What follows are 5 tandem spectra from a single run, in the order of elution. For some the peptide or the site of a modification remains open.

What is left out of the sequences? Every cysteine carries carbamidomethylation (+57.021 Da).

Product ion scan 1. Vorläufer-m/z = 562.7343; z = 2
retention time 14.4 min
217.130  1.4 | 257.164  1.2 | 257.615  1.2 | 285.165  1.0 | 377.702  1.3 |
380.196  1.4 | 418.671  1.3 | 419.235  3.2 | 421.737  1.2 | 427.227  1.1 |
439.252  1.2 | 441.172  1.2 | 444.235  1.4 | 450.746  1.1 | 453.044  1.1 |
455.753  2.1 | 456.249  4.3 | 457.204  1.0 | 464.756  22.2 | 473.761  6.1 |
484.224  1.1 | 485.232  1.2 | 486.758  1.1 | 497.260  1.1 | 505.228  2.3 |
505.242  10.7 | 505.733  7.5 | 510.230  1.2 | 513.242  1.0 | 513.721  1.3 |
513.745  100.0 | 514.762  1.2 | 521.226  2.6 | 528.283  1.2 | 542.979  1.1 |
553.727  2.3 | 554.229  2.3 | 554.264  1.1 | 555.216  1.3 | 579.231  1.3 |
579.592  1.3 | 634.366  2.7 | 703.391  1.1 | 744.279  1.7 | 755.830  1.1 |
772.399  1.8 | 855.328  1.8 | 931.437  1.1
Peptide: S[Phospho]RS[Phospho]KSPFR
Confidence in the match: 90%
Competing matches: S[Phospho]RSKS[Phospho]PFR [5%]
Chemical formula: C41H71N15O18P2
Explained intensity: 54%
Bond coverage: 2 of 7
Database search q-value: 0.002
Peak annotations (top candidate):
217.130  1.4 (n/a) | 257.164  1.2 (n/a) | 257.615  1.2 (n/a) | 285.165  1.0 (n/a) | 377.702  1.3 (n/a) |
380.196  1.4 (n/a) | 418.671  1.3 (n/a) | 419.235  3.2 (y(3)+) | 421.737  1.2 (n/a) | 427.227  1.1 (n/a) |
439.252  1.2 (n/a) | 441.172  1.2 (n/a) | 444.235  1.4 (n/a) | 450.746  1.1 (n/a) | 453.044  1.1 (n/a) |
455.753  2.1 (n/a) | 456.249  4.3 (n/a) | 457.204  1.0 (n/a) | 464.756  22.2 (n/a) | 473.761  6.1 (n/a) |
484.224  1.1 (n/a) | 485.232  1.2 (n/a) | 486.758  1.1 (n/a) | 497.260  1.1 (n/a) | 505.228  2.3 (n/a) |
505.242  10.7 (n/a) | 505.733  7.5 (n/a) | 510.230  1.2 (n/a) | 513.242  1.0 (n/a) | 513.721  1.3 (n/a) |
513.745  100.0 (p-H3PO4++) | 514.762  1.2 (n/a) | 521.226  2.6 (b(4)-H3PO4+) | 528.283  1.2 (n/a) | 542.979  1.1 (n/a) |
553.727  2.3 (p-H2O++) | 554.229  2.3 (p-NH3++) | 554.264  1.1 (n/a) | 555.216  1.3 (n/a) | 579.231  1.3 (n/a) |
579.592  1.3 (n/a) | 634.366  2.7 (y(5)+) | 703.391  1.1 (y(6)-H3PO4+) | 744.279  1.7 (n/a) | 755.830  1.1 (n/a) |
772.399  1.8 (n/a) | 855.328  1.8 (n/a) | 931.437  1.1 (n/a)

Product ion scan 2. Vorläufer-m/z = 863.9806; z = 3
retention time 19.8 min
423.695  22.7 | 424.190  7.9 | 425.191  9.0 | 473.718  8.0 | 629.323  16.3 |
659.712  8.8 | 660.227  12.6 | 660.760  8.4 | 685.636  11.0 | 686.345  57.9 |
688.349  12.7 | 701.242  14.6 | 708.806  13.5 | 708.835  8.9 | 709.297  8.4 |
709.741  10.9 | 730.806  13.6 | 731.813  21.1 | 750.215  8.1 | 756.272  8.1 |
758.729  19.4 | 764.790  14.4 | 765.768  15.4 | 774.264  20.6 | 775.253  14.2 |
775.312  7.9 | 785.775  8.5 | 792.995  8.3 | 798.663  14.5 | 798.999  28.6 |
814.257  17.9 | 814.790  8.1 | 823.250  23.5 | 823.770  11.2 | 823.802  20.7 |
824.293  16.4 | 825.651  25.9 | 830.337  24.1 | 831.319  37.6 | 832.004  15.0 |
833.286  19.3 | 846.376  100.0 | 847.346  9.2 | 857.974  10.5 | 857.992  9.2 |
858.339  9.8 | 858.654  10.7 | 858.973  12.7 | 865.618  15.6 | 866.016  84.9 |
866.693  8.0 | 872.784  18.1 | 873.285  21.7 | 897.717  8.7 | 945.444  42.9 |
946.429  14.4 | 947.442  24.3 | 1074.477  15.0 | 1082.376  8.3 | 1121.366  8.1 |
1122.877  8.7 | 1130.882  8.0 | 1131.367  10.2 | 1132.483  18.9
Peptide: HT[Phospho]PNTSDNEGS[Phospho]DTEVCGPNSPSK
Confidence in the match: 40%
Competing matches: HTPNTS[Phospho]DNEGS[Phospho]DTEVCGPNSPSK [25%]; HTPNT[Phospho]SDNEGS[Phospho]DTEVCGPNSPSK [15%]; another sequence or form [20%]
Peak annotations (top candidate):
423.695  22.7 (y(8)++) | 424.190  7.9 (n/a) | 425.191  9.0 (n/a) | 473.718  8.0 (n/a) | 629.323  16.3 (y(6)+) |
659.712  8.8 (n/a) | 660.227  12.6 (n/a) | 660.760  8.4 (n/a) | 685.636  11.0 (n/a) | 686.345  57.9 (y(7)+) |
688.349  12.7 (n/a) | 701.242  14.6 (b(6)-NH3+) | 708.806  13.5 (y(14)-H3PO4++) | 708.835  8.9 (n/a) | 709.297  8.4 (n/a) |
709.741  10.9 (b(13)-H3PO4++) | 730.806  13.6 (n/a) | 731.813  21.1 (n/a) | 750.215  8.1 (b(13)-NH3++) | 756.272  8.1 (n/a) |
758.729  19.4 (b(13)++) | 764.790  14.4 (n/a) | 765.768  15.4 (n/a) | 774.264  20.6 (b(14)-H3PO4++) | 775.253  14.2 (n/a) |
775.312  7.9 (n/a) | 785.775  8.5 (n/a) | 792.995  8.3 (n/a) | 798.663  14.5 (n/a) | 798.999  28.6 (n/a) |
814.257  17.9 (b(14)-H2O++) | 814.790  8.1 (n/a) | 823.250  23.5 (b(14)++) | 823.770  11.2 (n/a) | 823.802  20.7 (b(15)-H3PO4++) |
824.293  16.4 (n/a) | 825.651  25.9 (n/a) | 830.337  24.1 (y(16)-H3PO4++) | 831.319  37.6 (p-H3PO4+++) | 832.004  15.0 (n/a) |
833.286  19.3 (b(7)+) | 846.376  100.0 (y(8)+) | 847.346  9.2 (n/a) | 857.974  10.5 (p-H2O+++) | 857.992  9.2 (n/a) |
858.339  9.8 (n/a) | 858.654  10.7 (n/a) | 858.973  12.7 (n/a) | 865.618  15.6 (n/a) | 866.016  84.9 (n/a) |
866.693  8.0 (n/a) | 872.784  18.1 (b(15)++) | 873.285  21.7 (b(15)++ isotope) | 897.717  8.7 (n/a) | 945.444  42.9 (y(9)+) |
946.429  14.4 (n/a) | 947.442  24.3 (n/a) | 1074.477  15.0 (y(10)+) | 1082.376  8.3 (n/a) | 1121.366  8.1 (b(20)-H2O++) |
1122.877  8.7 (n/a) | 1130.882  8.0 (n/a) | 1131.367  10.2 (n/a) | 1132.483  18.9 (n/a)

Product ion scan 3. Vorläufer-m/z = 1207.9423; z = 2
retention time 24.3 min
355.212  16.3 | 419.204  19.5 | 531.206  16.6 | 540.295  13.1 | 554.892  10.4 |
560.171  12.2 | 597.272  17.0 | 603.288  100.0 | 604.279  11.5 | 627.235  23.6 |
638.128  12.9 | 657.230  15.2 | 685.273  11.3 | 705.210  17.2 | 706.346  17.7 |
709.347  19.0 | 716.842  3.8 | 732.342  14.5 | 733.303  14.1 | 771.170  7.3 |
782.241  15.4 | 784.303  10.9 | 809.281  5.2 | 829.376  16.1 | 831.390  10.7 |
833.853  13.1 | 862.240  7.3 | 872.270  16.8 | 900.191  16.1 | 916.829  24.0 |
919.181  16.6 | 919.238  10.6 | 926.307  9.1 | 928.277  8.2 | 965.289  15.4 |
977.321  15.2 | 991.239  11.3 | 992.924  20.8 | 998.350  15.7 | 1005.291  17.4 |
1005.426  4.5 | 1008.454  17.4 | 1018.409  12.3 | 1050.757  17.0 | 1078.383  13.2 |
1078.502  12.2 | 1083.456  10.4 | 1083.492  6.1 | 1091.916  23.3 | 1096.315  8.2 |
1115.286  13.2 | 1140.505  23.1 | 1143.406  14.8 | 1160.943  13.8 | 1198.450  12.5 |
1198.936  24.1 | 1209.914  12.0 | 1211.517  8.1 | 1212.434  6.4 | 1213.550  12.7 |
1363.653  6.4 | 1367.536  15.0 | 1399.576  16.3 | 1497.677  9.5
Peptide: EDSCSGS[Phospho]DAGSAAGSTYEPSPM[Oxidation]R
Confidence in the match: 35%
Competing matches: EDSCS[Phospho]GSDAGSAAGSTYEPSPM[Oxidation]R [25%]; EDS[Phospho]CSGSDAGSAAGSTYEPSPM[Oxidation]R [20%]; EDSCSGSDAGS[Phospho]AAGSTYEPSPM[Oxidation]R [10%]
Peak annotations (top candidate):
355.212  16.3 (y(3)-CH4SO+) | 419.204  19.5 (y(3)+) | 531.206  16.6 (n/a) | 540.295  13.1 (n/a) | 554.892  10.4 (n/a) |
560.171  12.2 (n/a) | 597.272  17.0 (y(11)-H2O++) | 603.288  100.0 (y(5)+) | 604.279  11.5 (n/a) | 627.235  23.6 (n/a) |
638.128  12.9 (n/a) | 657.230  15.2 (n/a) | 685.273  11.3 (n/a) | 705.210  17.2 (b(7)-H3PO4+) | 706.346  17.7 (n/a) |
709.347  19.0 (n/a) | 716.842  3.8 (n/a) | 732.342  14.5 (y(6)+) | 733.303  14.1 (n/a) | 771.170  7.3 (n/a) |
782.241  15.4 (n/a) | 784.303  10.9 (n/a) | 809.281  5.2 (n/a) | 829.376  16.1 (n/a) | 831.390  10.7 (n/a) |
833.853  13.1 (n/a) | 862.240  7.3 (n/a) | 872.270  16.8 (n/a) | 900.191  16.1 (b(8)-H2O+) | 916.829  24.0 (n/a) |
919.181  16.6 (n/a) | 919.238  10.6 (n/a) | 926.307  9.1 (n/a) | 928.277  8.2 (n/a) | 965.289  15.4 (n/a) |
977.321  15.2 (n/a) | 991.239  11.3 (n/a) | 992.924  20.8 (n/a) | 998.350  15.7 (n/a) | 1005.291  17.4 (n/a) |
1005.426  4.5 (n/a) | 1008.454  17.4 (n/a) | 1018.409  12.3 (n/a) | 1050.757  17.0 (n/a) | 1078.383  13.2 (n/a) |
1078.502  12.2 (n/a) | 1083.456  10.4 (n/a) | 1083.492  6.1 (y(9)+) | 1091.916  23.3 (n/a) | 1096.315  8.2 (n/a) |
1115.286  13.2 (b(11)-H2O+) | 1140.505  23.1 (y(10)+) | 1143.406  14.8 (y(22)++) | 1160.943  13.8 (n/a) | 1198.450  12.5 (n/a) |
1198.936  24.1 (p-H2O++) | 1209.914  12.0 (n/a) | 1211.517  8.1 (y(11)+) | 1212.434  6.4 (n/a) | 1213.550  12.7 (n/a) |
1363.653  6.4 (n/a) | 1367.536  15.0 (n/a) | 1399.576  16.3 (n/a) | 1497.677  9.5 (y(15)+)

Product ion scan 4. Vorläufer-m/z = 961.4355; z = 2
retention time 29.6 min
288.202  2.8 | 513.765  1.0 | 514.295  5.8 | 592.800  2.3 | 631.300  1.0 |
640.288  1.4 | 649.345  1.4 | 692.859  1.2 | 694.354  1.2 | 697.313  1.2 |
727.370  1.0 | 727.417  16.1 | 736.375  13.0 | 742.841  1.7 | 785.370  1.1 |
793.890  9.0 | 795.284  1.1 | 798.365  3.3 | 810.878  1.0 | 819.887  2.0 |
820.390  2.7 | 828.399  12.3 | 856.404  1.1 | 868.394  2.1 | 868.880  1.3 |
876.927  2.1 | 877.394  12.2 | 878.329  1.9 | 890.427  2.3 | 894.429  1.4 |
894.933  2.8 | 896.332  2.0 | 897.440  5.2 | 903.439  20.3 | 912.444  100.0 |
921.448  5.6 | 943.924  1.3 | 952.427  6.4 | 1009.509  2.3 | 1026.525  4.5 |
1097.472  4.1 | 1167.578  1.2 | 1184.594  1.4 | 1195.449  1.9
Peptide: APS[Phospho]DSSLGTPSDGRPELR
Confidence in the match: 95%
Competing matches: none
Chemical formula: C75H125N24O33P
Explained intensity: 81%
Bond coverage: 11 of 17
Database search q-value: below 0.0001
Peak annotations:
288.202  2.8 (y(2)+) | 513.765  1.0 (y(9)++) | 514.295  5.8 (y(4)+) | 592.800  2.3 (y(11)++) | 631.300  1.0 (n/a) |
640.288  1.4 (b(7)-H3PO4+) | 649.345  1.4 (y(12)++) | 692.859  1.2 (y(13)++) | 694.354  1.2 (n/a) | 697.313  1.2 (b(8)-H3PO4+) |
727.370  1.0 (y(14)-H2O++) | 727.417  16.1 (y(6)+) | 736.375  13.0 (y(14)++) | 742.841  1.7 (n/a) | 785.370  1.1 (y(15)-NH3++) |
793.890  9.0 (y(15)++) | 795.284  1.1 (b(8)+) | 798.365  3.3 (b(9)-H3PO4+) | 810.878  1.0 (n/a) | 819.887  2.0 (n/a) |
820.390  2.7 (n/a) | 828.399  12.3 (y(16)-H3PO4++) | 856.404  1.1 (n/a) | 868.394  2.1 (n/a) | 868.880  1.3 (y(16)-NH3++) |
876.927  2.1 (y(17)-H3PO4++) | 877.394  12.2 (y(16)++) | 878.329  1.9 (b(9)-H2O+) | 890.427  2.3 (n/a) | 894.429  1.4 (n/a) |
894.933  2.8 (n/a) | 896.332  2.0 (b(9)+) | 897.440  5.2 (n/a) | 903.439  20.3 (n/a) | 912.444  100.0 (p-H3PO4++) |
921.448  5.6 (n/a) | 943.924  1.3 (n/a) | 952.427  6.4 (p-H2O++) | 1009.509  2.3 (y(9)-NH3+) | 1026.525  4.5 (y(9)+) |
1097.472  4.1 (b(12)-H3PO4+) | 1167.578  1.2 (y(11)-NH3+) | 1184.594  1.4 (y(11)+) | 1195.449  1.9 (b(12)+)

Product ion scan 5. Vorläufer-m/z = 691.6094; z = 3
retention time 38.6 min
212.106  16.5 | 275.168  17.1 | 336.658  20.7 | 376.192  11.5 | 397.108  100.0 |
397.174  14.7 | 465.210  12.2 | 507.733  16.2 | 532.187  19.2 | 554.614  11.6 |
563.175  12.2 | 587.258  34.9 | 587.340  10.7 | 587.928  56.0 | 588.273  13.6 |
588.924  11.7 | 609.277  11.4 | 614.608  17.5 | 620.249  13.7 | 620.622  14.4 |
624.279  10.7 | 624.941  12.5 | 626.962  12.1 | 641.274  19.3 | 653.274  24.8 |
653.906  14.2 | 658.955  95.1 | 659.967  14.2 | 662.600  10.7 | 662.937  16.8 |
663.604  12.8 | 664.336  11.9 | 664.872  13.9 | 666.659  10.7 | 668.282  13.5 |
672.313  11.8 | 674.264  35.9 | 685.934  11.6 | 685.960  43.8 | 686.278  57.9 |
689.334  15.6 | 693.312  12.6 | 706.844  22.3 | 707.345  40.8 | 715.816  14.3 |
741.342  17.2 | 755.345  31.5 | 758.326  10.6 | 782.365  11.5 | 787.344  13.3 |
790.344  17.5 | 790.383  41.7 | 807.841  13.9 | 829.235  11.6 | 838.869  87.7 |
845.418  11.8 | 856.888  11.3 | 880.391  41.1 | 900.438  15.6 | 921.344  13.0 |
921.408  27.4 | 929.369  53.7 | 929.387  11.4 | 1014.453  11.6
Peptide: SQT[Phospho]PS[Phospho]PSTLNIDHMEQK
Confidence in the match: 90%
Competing matches: none
Chemical formula: C79H131N23O36P2S
Explained intensity: 40%
Bond coverage: 10 of 16
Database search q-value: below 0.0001
Peak annotations:
212.106  16.5 (n/a) | 275.168  17.1 (y(2)+) | 336.658  20.7 (y(5)++) | 376.192  11.5 (n/a) | 397.108  100.0 (b(3)+) |
397.174  14.7 (n/a) | 465.210  12.2 (n/a) | 507.733  16.2 (y(8)++) | 532.187  19.2 (n/a) | 554.614  11.6 (n/a) |
563.175  12.2 (n/a) | 587.258  34.9 (n/a) | 587.340  10.7 (n/a) | 587.928  56.0 (n/a) | 588.273  13.6 (n/a) |
588.924  11.7 (n/a) | 609.277  11.4 (n/a) | 614.608  17.5 (n/a) | 620.249  13.7 (n/a) | 620.622  14.4 (n/a) |
624.279  10.7 (n/a) | 624.941  12.5 (n/a) | 626.962  12.1 (n/a) | 641.274  19.3 (n/a) | 653.274  24.8 (n/a) |
653.906  14.2 (n/a) | 658.955  95.1 (p-H3PO4+++) | 659.967  14.2 (n/a) | 662.600  10.7 (y(16)+++) | 662.937  16.8 (y(16)+++ isotope) |
663.604  12.8 (n/a) | 664.336  11.9 (n/a) | 664.872  13.9 (n/a) | 666.659  10.7 (n/a) | 668.282  13.5 (n/a) |
672.313  11.8 (y(5)+) | 674.264  35.9 (n/a) | 685.934  11.6 (p-NH3+++) | 685.960  43.8 (n/a) | 686.278  57.9 (n/a) |
689.334  15.6 (n/a) | 693.312  12.6 (n/a) | 706.844  22.3 (y(12)++) | 707.345  40.8 (n/a) | 715.816  14.3 (n/a) |
741.342  17.2 (y(13)-H3PO4++) | 755.345  31.5 (n/a) | 758.326  10.6 (n/a) | 782.365  11.5 (n/a) | 787.344  13.3 (y(6)+) |
790.344  17.5 (y(13)++) | 790.383  41.7 (n/a) | 807.841  13.9 (n/a) | 829.235  11.6 (n/a) | 838.869  87.7 (y(14)++) |
845.418  11.8 (n/a) | 856.888  11.3 (n/a) | 880.391  41.1 (y(15)-H3PO4++) | 900.438  15.6 (y(7)+) | 921.344  13.0 (n/a) |
921.408  27.4 (n/a) | 929.369  53.7 (y(15)++) | 929.387  11.4 (n/a) | 1014.453  11.6 (y(8)+)

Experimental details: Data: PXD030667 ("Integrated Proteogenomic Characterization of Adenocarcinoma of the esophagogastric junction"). Taxon: Homo sapiens. The proteins were cleaved with trypsin. Measured on autoflex.